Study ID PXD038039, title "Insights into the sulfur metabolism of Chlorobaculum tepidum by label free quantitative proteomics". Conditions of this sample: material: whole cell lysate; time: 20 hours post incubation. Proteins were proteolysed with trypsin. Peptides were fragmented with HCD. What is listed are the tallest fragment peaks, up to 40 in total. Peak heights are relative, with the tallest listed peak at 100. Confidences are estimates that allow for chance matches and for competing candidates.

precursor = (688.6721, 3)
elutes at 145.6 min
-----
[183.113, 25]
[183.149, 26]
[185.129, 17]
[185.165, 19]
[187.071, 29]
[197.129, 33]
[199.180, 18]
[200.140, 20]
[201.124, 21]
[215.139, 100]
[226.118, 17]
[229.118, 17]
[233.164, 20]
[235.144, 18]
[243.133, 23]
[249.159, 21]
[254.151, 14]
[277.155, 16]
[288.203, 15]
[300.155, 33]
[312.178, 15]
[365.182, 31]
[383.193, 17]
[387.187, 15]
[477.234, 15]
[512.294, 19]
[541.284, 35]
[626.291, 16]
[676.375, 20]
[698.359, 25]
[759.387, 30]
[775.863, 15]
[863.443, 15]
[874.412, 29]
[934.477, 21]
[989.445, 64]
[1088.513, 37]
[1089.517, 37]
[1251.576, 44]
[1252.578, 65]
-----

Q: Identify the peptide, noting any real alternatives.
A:
- ELASLGEIYVN(+0.98)DAFGTAHR: firm, 99%

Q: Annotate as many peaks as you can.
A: {"215.139": "a2+", "243.133": "b2+", "300.155": "LGE internal", "312.178": "y2+", "383.193": "b4-H2O+", "387.187": "SLGE internal", "541.284": "y5+", "626.291": "y11++", "759.387": "y7+", "775.863": "y14++", "874.412": "y8+", "989.445": "y9+", "1088.513": "y10+", "1089.517": "y10+ isotope", "1251.576": "y11+", "1252.578": "y11+ isotope"}

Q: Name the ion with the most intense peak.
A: m/z 215.139 is labelled a2+, which refers to the first 2 residues (EL), charge 1+, minus CO.

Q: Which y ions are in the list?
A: y2, y5, y7, y8, y9, y10, y11 and y14.